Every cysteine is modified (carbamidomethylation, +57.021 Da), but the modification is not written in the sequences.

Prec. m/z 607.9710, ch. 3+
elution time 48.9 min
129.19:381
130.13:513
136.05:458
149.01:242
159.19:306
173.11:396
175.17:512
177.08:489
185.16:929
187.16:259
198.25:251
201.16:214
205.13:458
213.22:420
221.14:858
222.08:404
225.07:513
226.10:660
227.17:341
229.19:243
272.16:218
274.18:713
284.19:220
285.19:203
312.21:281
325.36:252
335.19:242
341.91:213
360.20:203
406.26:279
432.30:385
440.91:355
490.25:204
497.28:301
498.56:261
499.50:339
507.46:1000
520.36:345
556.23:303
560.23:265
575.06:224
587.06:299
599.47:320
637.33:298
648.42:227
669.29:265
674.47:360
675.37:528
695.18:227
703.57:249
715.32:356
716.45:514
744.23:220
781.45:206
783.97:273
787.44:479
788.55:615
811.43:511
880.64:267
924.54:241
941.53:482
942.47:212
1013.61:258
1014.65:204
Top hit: TGHM[+15.9949]ILQTLYQNCVK (confidence 99%)
Modifications: oxidation on M4 | Mass error: -0.1 ppm | Explained intensity: 16% | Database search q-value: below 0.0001 | Protein match: Succinate dehydrogenase flavoprotein subunit (sdhA, I7FYK4) | Residues whose order the peaks leave open: T1-G2, H3-I5, Q7-T8, C13-K15
Fragment ions:
406.26: y3
520.36: y4
648.42: y5
811.43: y6
924.54: y7
159.19: b2
556.23: b5
669.29: b6
335.19: b6²⁺
129.19: y1-H2O
229.19: y2-NH3
136.05: imm Y

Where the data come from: Sample organism: Mycolicibacterium smegmatis. Conditions of this sample: material: whole cells; medium: Middlebrook 7H9; time: mid-exponential phase (OD600 0.8); genotype: wild type. The protein sample was treated with trypsin for digestion. The mass spectrometer was Orbitrap Fusion. Fragment masses are of low resolution, good to about 0.5 m/z.